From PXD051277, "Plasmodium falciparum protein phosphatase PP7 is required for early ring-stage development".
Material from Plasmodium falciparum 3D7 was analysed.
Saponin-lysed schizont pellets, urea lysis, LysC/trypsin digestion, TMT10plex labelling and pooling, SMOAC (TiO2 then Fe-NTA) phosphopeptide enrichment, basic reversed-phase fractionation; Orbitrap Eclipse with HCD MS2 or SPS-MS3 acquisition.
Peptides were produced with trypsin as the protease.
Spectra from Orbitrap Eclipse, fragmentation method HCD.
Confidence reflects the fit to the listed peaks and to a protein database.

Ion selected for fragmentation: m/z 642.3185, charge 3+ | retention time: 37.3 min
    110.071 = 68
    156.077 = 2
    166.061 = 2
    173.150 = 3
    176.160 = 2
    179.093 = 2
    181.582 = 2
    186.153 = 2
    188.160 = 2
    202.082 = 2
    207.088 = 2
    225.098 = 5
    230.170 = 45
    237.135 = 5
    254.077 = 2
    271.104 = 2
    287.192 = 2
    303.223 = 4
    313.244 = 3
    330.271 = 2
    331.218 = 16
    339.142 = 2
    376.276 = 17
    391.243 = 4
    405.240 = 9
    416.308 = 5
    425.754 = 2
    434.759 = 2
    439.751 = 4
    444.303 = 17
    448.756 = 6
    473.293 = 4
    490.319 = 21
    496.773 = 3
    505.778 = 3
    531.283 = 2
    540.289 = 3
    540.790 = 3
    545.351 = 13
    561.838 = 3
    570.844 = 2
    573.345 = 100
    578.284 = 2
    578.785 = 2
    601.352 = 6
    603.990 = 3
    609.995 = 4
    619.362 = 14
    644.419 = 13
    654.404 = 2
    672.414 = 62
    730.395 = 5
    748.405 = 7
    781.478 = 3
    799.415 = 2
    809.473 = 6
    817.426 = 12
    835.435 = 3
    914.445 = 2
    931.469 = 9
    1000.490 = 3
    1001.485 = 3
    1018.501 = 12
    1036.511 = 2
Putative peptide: [TMT6plex]-TIEVHSNS[Phospho]EENK[TMT6plex] [55%] or [TMT6plex]-TIEVHS[Phospho]NSEENK[TMT6plex] [45%]
The doubt is over which residue is modified.
Annotation, taking the likeliest candidate:
376.276	y1+
490.319	y2+
619.362	y3+
748.405	y4+
331.218	b1+
444.303	b2+
573.345	b3+
672.414	b4+
809.473	b5+
405.240	b5++
448.756	b6++
505.778	b7++
473.293	y2-NH3+
601.352	y3-H2O+
730.395	y4-H2O+
817.426	y5-H3PO4+
931.469	y6-H3PO4+
1018.501	y7-H3PO4+
578.284	y8-H3PO4++
654.404	b4-H2O+
439.751	b6-H2O++
496.773	b7-H2O++
540.289	b8-H3PO4++
303.223	a1+
416.308	a2+
545.351	a3+
644.419	a4+
781.478	a5+
202.082	int(SN)
207.088	int(HS-H2O)
225.098	int(HS)
237.135	int(VH)
339.142	int(HSN)
110.071	imm H
230.170	cleaved tag
540.790	b8-H3PO4++ isotope
578.785	y8-H3PO4++ isotope